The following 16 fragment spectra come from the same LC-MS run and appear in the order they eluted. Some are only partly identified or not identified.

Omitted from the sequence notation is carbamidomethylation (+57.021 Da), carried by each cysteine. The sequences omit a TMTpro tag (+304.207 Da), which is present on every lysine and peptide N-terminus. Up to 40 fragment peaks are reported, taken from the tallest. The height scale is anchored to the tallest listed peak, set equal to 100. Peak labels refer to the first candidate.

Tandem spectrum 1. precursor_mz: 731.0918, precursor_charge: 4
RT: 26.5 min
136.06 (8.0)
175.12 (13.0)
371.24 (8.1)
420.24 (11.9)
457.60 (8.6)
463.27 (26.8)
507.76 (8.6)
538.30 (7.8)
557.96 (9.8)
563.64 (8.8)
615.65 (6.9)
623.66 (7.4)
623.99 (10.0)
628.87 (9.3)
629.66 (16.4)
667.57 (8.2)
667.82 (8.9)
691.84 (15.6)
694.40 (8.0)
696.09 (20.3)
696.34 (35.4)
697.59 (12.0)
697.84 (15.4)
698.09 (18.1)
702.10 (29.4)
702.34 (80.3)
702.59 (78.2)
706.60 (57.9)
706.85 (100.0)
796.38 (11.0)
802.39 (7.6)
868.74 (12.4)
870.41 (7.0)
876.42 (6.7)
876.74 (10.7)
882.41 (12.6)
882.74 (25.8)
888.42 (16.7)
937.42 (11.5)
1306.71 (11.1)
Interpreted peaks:
mz,ion
175.12,y1 +R
371.24,y3 +PV
538.30,y10(2+)
694.40,y12(2+) +RR
463.27,y12(3+)
563.64,y15(3+) +GED
420.24,b1 +D
937.42,b6
706.60,prec-H3PO4(4+)
706.85,prec-H3PO4(4+) isotope
Best match: DNSNSDS(ph)EGEDRRPAGPPREPVR [0.65] or DNS(ph)NSDSEGEDRRPAGPPREPVR [0.15] or DNSNS(ph)DSEGEDRRPAGPPREPVR [0.10]
Positional isomers that this scan does not fully resolve.
Protein's organism: Homo sapiens

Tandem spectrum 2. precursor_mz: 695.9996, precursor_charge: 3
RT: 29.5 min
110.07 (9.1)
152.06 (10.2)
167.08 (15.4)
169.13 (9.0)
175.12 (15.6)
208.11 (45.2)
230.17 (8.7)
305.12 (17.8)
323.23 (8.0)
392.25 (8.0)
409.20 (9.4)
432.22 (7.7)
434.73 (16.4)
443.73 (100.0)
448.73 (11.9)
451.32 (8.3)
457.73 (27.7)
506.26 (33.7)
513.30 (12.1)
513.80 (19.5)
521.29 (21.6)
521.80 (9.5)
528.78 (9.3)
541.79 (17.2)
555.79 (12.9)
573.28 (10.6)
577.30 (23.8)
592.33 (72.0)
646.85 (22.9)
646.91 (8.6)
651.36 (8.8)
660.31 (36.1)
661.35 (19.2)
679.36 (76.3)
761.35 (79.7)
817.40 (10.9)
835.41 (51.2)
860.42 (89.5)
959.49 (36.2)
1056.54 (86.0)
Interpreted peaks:
mz,ion
175.12,y1 +R
573.28,y5
660.31,y6 +S
761.35,y7 +T
860.42,y8 +V
959.49,y9 +V
1056.54,y10 +P
528.78,y10(2+)
577.30,y11(2+) +P
392.25,b1 +S
521.29,b2 +E
592.33,b3 +A
679.36,b4 +S
661.35,b4-H2O
835.41,b6-H3PO4
651.36,a4
110.07,imm. H
Best match: SEASSS(ph)PPVVTSSSHSR [0.90] or SEASS(ph)SPPVVTSSSHSR [0.10]
Positional isomers that this scan does not fully resolve.
Protein's organism: Homo sapiens

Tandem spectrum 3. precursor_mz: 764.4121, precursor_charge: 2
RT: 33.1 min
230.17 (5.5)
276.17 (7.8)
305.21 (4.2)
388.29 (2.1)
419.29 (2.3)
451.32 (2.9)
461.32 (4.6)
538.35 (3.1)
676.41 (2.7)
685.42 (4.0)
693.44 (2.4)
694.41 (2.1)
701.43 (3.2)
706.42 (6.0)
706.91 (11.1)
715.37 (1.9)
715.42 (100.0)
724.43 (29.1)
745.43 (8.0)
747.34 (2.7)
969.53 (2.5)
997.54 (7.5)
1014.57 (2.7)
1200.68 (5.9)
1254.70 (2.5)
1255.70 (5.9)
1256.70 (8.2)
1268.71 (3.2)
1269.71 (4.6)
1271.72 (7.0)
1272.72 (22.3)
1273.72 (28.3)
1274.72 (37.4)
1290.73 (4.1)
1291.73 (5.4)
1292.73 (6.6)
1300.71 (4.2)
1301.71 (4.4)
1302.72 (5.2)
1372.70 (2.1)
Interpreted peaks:
mz,ion
451.32,y1 +K
538.35,y2 +S
685.42,y3 +F
461.32,b1 +R
676.41,b3 +SQ
969.53,y6-H3PO4
745.43,b4-H3PO4
715.42,prec-H3PO4(2+)
305.21,tag ion
Best match: RSQS(ph)FSK [0.95]
Protein's organism: Homo sapiens

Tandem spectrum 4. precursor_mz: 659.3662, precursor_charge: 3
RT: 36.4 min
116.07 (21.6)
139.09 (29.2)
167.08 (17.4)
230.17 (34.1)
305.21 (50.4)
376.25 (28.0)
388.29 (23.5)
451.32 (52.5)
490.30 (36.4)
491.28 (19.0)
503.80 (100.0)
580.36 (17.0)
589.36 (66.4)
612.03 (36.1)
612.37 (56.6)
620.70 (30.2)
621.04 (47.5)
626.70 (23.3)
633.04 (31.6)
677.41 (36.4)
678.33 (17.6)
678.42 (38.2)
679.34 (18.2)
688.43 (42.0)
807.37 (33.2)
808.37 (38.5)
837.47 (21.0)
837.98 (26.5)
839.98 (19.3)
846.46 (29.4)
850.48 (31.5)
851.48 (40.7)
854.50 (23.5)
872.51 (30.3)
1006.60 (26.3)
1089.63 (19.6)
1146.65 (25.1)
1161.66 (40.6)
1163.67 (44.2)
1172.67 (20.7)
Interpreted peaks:
mz,ion
451.32,y1 +K
1006.60,y6
503.80,y6(2+)
376.25,b1 +A
490.30,b2 +N
589.36,b3 +V
688.43,b4 +V
1089.63,y7-H3PO4
872.51,b6-H3PO4
626.70,prec-H3PO4(3+)
305.21,tag ion
Best match: ANVVTT(ph)PSTNRK [0.85] or ANVVT(ph)TPSTNRK [0.10]
Positional isomers that this scan does not fully resolve.
Protein's organism: Homo sapiens

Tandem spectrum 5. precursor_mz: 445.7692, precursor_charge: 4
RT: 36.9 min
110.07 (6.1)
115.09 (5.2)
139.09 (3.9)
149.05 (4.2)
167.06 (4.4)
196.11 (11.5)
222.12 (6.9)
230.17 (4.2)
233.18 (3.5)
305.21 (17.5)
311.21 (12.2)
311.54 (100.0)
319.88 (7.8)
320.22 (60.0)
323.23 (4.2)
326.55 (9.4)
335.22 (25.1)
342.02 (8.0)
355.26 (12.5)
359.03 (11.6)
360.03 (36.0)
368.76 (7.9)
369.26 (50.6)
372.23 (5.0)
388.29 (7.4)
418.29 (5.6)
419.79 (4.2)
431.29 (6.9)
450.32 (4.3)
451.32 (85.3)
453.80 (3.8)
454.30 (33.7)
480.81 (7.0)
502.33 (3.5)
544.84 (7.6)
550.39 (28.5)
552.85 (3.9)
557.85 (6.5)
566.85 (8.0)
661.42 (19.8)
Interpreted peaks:
mz,ion
451.32,y1 +K
550.39,y2 +V
369.26,b1(2+) +K
419.79,b2(2+) +T
661.42,y3-NH3
454.30,b3-H3PO4(2+)
566.85,b5-H3PO4(2+)
305.21,tag ion
Best match: KTS(ph)PQVK [0.95]
Protein's organism: Homo sapiens

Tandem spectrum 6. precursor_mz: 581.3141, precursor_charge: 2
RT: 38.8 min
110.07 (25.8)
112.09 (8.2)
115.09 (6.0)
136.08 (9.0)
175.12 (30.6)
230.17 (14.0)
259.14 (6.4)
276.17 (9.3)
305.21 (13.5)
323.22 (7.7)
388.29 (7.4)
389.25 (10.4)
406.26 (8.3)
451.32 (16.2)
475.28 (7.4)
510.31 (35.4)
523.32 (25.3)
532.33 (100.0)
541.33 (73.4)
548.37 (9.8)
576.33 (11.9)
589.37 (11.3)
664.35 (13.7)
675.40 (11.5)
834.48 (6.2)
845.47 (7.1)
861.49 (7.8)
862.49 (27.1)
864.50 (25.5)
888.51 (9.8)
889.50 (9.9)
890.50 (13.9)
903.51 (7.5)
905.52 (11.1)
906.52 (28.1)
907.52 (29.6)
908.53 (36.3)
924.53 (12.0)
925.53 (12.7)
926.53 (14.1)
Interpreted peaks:
mz,ion
175.12,y1 +R
276.17,y2 +T
389.25,y3 +L
589.37,y5 +TV
406.26,b1 +T
259.14,y2-NH3
475.28,b2-H3PO4
576.33,b3-H3PO4
675.40,b4-H3PO4
532.33,prec-H3PO4(2+)
112.09,imm. R-NH3
305.21,tag ion
Best match: TS(ph)TVLTR [0.95]
Protein's organism: Homo sapiens

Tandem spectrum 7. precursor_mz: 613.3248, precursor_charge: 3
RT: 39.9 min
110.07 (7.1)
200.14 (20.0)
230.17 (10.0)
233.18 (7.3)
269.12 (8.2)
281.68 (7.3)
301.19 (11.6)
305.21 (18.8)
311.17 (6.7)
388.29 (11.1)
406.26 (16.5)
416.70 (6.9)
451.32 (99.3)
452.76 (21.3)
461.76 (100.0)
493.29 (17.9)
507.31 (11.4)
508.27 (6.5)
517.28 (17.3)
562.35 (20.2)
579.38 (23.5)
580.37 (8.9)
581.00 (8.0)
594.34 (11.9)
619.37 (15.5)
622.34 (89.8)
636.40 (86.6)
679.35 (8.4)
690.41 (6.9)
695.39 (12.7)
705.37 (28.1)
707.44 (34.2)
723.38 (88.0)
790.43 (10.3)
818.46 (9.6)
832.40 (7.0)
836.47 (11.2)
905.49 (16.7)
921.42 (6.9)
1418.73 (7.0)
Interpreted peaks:
mz,ion
451.32,y1 +K
579.38,y2 +Q
636.40,y3 +G
707.44,y4 +A
406.26,b1 +T
493.29,b2 +S
622.34,b3 +E
723.38,b4 +T
836.47,b5 +L
562.35,y2-NH3
281.68,y2-NH3(2+)
619.37,y3-NH3
690.41,y4-NH3
452.76,y6-H3PO4(2+)
705.37,b4-H2O
818.46,b5-H2O
905.49,b6-H3PO4
594.34,a3
695.39,a4
305.21,tag ion
Best match: TSETLS(ph)QAGQK [0.99]
Protein's organism: Homo sapiens

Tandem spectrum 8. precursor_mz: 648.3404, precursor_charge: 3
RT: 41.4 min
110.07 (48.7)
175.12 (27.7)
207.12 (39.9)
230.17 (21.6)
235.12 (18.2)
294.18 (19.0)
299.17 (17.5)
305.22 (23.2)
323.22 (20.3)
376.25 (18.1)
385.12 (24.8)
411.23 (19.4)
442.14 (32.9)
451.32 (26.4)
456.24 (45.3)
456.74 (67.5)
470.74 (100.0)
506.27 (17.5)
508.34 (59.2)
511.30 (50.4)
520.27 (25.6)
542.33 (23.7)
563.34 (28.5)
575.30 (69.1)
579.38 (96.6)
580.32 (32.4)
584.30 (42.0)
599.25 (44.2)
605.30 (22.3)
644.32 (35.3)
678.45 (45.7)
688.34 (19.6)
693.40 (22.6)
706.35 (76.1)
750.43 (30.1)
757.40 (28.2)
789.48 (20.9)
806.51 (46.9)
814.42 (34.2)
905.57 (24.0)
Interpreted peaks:
mz,ion
451.32,y1 +K
508.34,y2 +G
579.38,y3 +A
678.45,y4 +V
806.51,y5 +Q
905.57,y6 +V
376.25,b1 +A
789.48,y5-NH3
605.30,b3-H3PO4
706.35,b4-H3PO4
470.74,b6-H3PO4(2+)
520.27,b7-H3PO4(2+)
584.30,b8-H3PO4(2+)
207.12,internal-PH-CO
235.12,internal-PH
299.17,internal-QVA
110.07,imm. H
305.22,tag ion
Best match: ACS(ph)TPHVQVAGK [0.60] or ACST(ph)PHVQVAGK [0.40]
Positional isomers that this scan does not fully resolve.
Protein's organism: Homo sapiens

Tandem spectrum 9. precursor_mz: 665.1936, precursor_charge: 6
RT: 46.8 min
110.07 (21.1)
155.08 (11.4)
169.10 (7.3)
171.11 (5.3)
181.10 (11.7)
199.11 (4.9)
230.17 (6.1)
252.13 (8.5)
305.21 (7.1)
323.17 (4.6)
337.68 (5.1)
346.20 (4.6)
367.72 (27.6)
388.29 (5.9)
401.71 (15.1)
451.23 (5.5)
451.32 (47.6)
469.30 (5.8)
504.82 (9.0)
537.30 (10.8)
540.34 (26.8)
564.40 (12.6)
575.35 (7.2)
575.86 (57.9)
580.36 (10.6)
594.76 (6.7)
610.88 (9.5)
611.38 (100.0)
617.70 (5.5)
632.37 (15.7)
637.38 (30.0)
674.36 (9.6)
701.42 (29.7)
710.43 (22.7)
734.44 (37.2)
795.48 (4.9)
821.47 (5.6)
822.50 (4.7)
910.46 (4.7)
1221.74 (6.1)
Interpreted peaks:
mz,ion
451.32,y1 +K
580.36,y2 +E
637.38,y3 +G
734.44,y4 +P
367.72,y4(2+)
821.47,y5 +S
469.30,b3(2+) +KAE
504.82,b4(2+) +A
540.34,b5(2+) +A
575.86,b6(2+) +A
1221.74,b7 +A
611.38,b7(2+)
710.43,b9(2+) +PT
795.48,b11(2+) +VA
701.42,b9-H2O(2+)
155.08,internal-PG
169.10,internal-AP
171.11,internal-VA
181.10,internal-PT-H2O
199.11,internal-PT
252.13,internal-PGP
323.17,internal-APGP
110.07,imm. H
305.21,tag ion
Best match: KAEAAAAPTVAPGPAQPGHVS(ph)PTPATTSPGEK [0.45] or KAEAAAAPTVAPGPAQPGHVSPT(ph)PATTSPGEK [0.20] or KAEAAAAPTVAPGPAQPGHVSPTPAT(ph)TSPGEK [0.10] or KAEAAAAPTVAPGPAQPGHVSPTPATT(ph)SPGEK [0.10] or anything else [0.15]
Positional isomers that this scan does not fully resolve.
Protein's organism: Homo sapiens

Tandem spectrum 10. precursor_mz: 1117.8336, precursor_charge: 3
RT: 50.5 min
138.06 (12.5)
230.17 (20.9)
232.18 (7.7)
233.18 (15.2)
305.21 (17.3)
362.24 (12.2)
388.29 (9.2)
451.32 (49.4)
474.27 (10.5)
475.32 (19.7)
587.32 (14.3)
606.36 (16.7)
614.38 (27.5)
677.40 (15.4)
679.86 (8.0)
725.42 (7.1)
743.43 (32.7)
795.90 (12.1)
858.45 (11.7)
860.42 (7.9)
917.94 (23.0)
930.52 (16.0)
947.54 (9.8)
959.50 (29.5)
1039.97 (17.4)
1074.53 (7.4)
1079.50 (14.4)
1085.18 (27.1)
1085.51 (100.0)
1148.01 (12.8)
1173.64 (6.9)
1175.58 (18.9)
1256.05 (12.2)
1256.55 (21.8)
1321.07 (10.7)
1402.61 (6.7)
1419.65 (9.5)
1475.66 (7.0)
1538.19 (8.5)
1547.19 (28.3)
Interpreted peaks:
mz,ion
451.32,y1 +K
614.38,y2 +Y
743.43,y3 +E
858.45,y4 +D
959.50,y5 +T
1074.53,y6 +D
1175.58,y7 +T
1419.65,y9 +ED
362.24,b1 +G
475.32,b2 +L
606.36,b3 +M
677.40,b4 +A
947.54,b7 +GGR
474.27,b7(2+)
1173.64,b9 +PE
587.32,b9(2+)
679.86,b11(2+) +GQ
725.42,y3-H2O
1402.61,y9-NH3
930.52,b7-NH3
795.90,b13-H3PO4(2+)
860.42,b14-H3PO4(2+)
917.94,b15-H3PO4(2+)
1039.97,b17-H3PO4(2+)
1148.01,b19-H3PO4(2+)
1256.05,b21-H3PO4(2+)
1085.18,prec-H3PO4(3+)
305.21,tag ion
1085.51,prec-H3PO4(3+) isotope
1256.55,b21-H3PO4(2+) isotope
Best match: GLMAGGRPEGQYS(ph)EDEDTDTDEYK [0.99]
Protein's organism: Homo sapiens

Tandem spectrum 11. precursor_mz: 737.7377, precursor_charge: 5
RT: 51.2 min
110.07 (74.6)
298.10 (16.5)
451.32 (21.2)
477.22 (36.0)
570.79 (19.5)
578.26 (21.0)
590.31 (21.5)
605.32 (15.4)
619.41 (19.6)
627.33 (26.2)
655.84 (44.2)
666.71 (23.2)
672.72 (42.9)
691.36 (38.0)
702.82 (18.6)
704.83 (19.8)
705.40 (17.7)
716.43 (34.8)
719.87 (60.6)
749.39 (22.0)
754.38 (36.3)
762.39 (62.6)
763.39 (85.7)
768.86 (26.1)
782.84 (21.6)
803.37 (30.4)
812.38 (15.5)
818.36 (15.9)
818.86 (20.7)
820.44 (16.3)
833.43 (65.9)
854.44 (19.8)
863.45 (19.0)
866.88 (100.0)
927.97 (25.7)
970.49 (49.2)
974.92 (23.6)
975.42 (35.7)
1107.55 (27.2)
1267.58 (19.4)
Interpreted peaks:
mz,ion
477.22,y4
590.31,y5 +I
691.36,y6 +T
762.39,y7 +A
833.43,y8 +A
970.49,y9 +H
1107.55,y10 +H
1267.58,y11 +C
702.82,y12(2+) +H
782.84,y13(2+) +C
818.36,y14(2+) +A
866.88,y15(2+) +P
578.26,y15(3+)
974.92,y17(2+) +SE
704.83,b9(2+)
768.86,b10(2+) +Q
812.38,b11(2+) +S
570.79,b7-H3PO4(2+)
627.33,b8-H3PO4(2+)
655.84,b9-H3PO4(2+)
719.87,b10-H3PO4(2+)
763.39,b11-H3PO4(2+)
803.37,b11-H2O(2+)
863.45,b13-H3PO4(2+)
927.97,b14-H3PO4(2+)
298.10,internal-CH
110.07,imm. H
818.86,y14(2+) isotope
975.42,y17(2+) isotope
Best match: AYS(ph)FDRNLGQSLSEPACHCHHAATIAACR [0.99]
Protein's organism: Homo sapiens

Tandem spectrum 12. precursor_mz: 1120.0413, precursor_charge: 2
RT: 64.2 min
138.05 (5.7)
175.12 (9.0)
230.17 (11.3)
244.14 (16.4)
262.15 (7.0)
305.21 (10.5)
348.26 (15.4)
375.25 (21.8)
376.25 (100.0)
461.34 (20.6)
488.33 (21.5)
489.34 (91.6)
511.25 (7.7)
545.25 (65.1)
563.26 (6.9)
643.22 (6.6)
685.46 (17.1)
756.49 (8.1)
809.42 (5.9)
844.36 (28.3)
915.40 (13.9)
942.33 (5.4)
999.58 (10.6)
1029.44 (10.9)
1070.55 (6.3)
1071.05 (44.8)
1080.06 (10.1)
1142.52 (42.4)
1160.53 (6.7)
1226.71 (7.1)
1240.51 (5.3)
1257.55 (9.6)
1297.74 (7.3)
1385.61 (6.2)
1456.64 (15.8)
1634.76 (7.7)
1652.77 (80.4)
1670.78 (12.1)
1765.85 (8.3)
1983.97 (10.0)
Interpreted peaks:
mz,ion
175.12,y1 +R
643.22,y4 +WDS(ph)
942.33,y7 +PSD
376.25,b1 +A
489.34,b2 +I
685.46,b4 +PV
756.49,b5 +A
999.58,b7 +QD
1226.71,b9 +LN
1297.74,b10 +A
244.14,y2-H3PO4
545.25,y4-H3PO4
844.36,y7-H3PO4
915.40,y8-H3PO4
1029.44,y9-H3PO4
1142.52,y10-H3PO4
1257.55,y11-H3PO4
1385.61,y12-H3PO4
1456.64,y13-H3PO4
1652.77,y15-H3PO4
1765.85,y16-H3PO4
348.26,a1
461.34,a2
1071.05,prec-H3PO4(2+)
511.25,internal-PVAQD
305.21,tag ion
Best match: AIPVAQDLNAPSDWDS(ph)R [0.98]
Protein's organism: Homo sapiens

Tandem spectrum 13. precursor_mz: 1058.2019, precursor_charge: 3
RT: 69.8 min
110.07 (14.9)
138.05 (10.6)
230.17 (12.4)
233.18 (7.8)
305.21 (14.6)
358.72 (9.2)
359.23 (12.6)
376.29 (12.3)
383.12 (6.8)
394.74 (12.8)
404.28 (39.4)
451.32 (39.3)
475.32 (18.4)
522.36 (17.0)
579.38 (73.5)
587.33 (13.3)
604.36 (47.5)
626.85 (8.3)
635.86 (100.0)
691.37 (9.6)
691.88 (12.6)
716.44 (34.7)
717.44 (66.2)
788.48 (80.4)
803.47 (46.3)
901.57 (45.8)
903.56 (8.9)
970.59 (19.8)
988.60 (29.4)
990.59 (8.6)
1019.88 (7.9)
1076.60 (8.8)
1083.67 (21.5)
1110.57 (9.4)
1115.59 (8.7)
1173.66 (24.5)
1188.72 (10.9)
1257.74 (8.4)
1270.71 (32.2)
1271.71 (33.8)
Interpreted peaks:
mz,ion
451.32,y1 +K
522.36,y2 +A
579.38,y3 +G
716.44,y4 +H
358.72,y4(2+)
803.47,y5 +S
1076.60,y8 +SSV
1173.66,y9 +P
587.33,y9(2+)
1270.71,y10 +P
635.86,y10(2+)
404.28,b1 +V
475.32,b2 +A
604.36,b3 +E
717.44,b4 +L
788.48,b5 +A
901.57,b6 +L
988.60,b7 +S
1188.72,b9 +LS
626.85,y10-H2O(2+)
691.37,y11-H2O(2+)
970.59,b7-H2O
1083.67,b8-H2O
1257.74,b10-H3PO4
376.29,a1
110.07,imm. H
305.21,tag ion
691.88,y11-H2O(2+) isotope
1271.71,y10 isotope
Best match: VAELALSLSS(ph)TSDDEPPSSVSHGAK [0.45] or VAELALSLSSTS(ph)DDEPPSSVSHGAK [0.35] or VAELALSLSST(ph)SDDEPPSSVSHGAK [0.10]
Positional isomers that this scan does not fully resolve.
Protein's organism: Homo sapiens

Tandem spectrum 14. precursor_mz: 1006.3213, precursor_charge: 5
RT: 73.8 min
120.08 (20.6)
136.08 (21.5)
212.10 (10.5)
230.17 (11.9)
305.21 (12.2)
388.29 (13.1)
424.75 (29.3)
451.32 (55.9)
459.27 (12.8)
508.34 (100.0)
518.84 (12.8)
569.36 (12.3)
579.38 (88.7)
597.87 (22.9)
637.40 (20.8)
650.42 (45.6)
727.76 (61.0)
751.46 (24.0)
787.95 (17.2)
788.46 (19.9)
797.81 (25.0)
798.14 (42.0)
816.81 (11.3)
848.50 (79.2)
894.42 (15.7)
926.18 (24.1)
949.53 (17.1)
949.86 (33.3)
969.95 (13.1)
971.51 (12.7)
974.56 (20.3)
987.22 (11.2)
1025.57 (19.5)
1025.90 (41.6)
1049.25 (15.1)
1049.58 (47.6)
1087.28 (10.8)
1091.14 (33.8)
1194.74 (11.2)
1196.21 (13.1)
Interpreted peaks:
mz,ion
451.32,y1 +K
508.34,y2 +G
579.38,y3 +A
650.42,y4 +A
751.46,y5 +T
518.84,b4(2+)
569.36,b5(2+) +T
1194.74,b6 +G
597.87,b6(2+)
787.95,b10(2+)
1091.14,b13(2+) +SSK
727.76,b13(3+)
1196.21,b15(2+) +PI
797.81,b15(3+)
816.81,b16(3+) +G
949.53,b20(3+)
987.22,b21(3+) +I
1025.57,b22(3+) +D
1049.25,b23(3+) +A
459.27,y7-H3PO4(2+)
974.56,y8-H3PO4
120.08,imm. F
305.21,tag ion
788.46,b10(2+) isotope
798.14,b15(3+) isotope
949.86,b20(3+) isotope
1025.90,b22(3+) isotope
1049.58,b23(3+) isotope
Best match: KEGITGPPADSSKPIGPDDAIDALSSDFTCGS(ph)PTAAGK [0.95]
Protein's organism: Homo sapiens

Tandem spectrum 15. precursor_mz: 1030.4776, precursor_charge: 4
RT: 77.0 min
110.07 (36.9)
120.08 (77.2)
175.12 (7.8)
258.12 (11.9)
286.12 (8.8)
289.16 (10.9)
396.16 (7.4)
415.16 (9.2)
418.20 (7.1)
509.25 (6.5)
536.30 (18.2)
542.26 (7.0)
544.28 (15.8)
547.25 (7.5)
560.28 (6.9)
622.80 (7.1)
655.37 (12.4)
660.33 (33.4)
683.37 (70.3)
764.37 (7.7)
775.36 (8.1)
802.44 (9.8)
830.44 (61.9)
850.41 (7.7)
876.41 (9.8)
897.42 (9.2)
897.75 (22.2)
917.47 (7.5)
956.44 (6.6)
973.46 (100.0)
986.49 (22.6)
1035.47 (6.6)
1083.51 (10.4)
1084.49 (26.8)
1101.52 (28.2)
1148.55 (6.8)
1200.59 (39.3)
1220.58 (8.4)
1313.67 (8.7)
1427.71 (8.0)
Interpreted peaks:
mz,ion
175.12,y1 +R
289.16,y2 +N
418.20,y3 +E
547.25,y4 +E
660.33,y5 +I
775.36,y6 +D
876.41,y7 +T
973.46,y8 +P
1101.52,y9 +Q
1200.59,y10 +V
1313.67,y11 +I
1427.71,y12 +N
536.30,b3 +SSG
683.37,b4 +F
830.44,b5 +F
917.47,b6 +S
956.44,y8-NH3
1083.51,y9-H2O
1084.49,y9-NH3
542.26,y9-H2O(2+)
986.49,b7-H3PO4
655.37,a4
802.44,a5
396.16,internal-SGHN
110.07,imm. H
120.08,imm. F
Best match: SSGFFSS(ph)FEESDIENHLISGHNIVQPTDIEENR [0.45] or SSGFFSSFEESDIENHLIS(ph)GHNIVQPTDIEENR [0.30] or SSGFFSSFEES(ph)DIENHLISGHNIVQPTDIEENR [0.25]
Positional isomers that this scan does not fully resolve.
Protein's organism: Homo sapiens

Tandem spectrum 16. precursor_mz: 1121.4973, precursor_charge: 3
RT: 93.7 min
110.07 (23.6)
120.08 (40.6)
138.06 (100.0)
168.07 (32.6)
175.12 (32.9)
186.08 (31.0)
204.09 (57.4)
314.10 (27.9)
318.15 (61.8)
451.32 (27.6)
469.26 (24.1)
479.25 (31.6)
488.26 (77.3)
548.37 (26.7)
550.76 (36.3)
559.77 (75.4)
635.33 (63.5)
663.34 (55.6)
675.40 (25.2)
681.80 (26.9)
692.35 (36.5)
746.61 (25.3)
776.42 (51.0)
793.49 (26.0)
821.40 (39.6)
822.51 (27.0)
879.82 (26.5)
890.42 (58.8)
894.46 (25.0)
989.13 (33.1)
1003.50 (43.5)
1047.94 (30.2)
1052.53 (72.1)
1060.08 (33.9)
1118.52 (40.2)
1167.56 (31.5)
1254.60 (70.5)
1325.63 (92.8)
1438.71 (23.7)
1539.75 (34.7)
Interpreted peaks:
mz,ion
175.12,y1 +R
469.26,y3 +FF
663.34,y5 +GH
776.42,y6 +I
1052.53,y8 +FE
1167.56,y9 +D
1254.60,y10 +S
1325.63,y11 +A
1438.71,y12 +L
1539.75,y13 +T
635.33,b4
692.35,b5 +G
821.40,b6 +E
890.42,b7-H3PO4
1003.50,b8-H3PO4
1118.52,b9-H3PO4
110.07,imm. H
120.08,imm. F
Best match: ASGDGES(ph)LDEDSEFTLASDFEIGHFFR [0.99]
Protein's organism: Homo sapiens

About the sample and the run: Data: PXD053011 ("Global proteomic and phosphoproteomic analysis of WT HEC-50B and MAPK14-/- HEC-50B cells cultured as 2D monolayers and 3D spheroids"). Organism: Homo sapiens. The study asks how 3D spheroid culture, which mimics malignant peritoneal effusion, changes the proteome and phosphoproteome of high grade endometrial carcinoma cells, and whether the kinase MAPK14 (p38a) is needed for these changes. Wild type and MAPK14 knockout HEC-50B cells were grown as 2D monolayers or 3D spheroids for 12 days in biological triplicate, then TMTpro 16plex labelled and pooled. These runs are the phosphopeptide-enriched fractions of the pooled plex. Recorded for this sample: strain: HEC-50B; material: cells; time: 12 days culture; extract: phosphopeptides (Fe-NTA enrichment); mixed conditions: wild type and MAPK14 knockout, 2D monolayer and 3D spheroid; fraction: 2. The proteins underwent trypsin digestion. MS2 spectra: HCD, acquired on Orbitrap Exploris 480.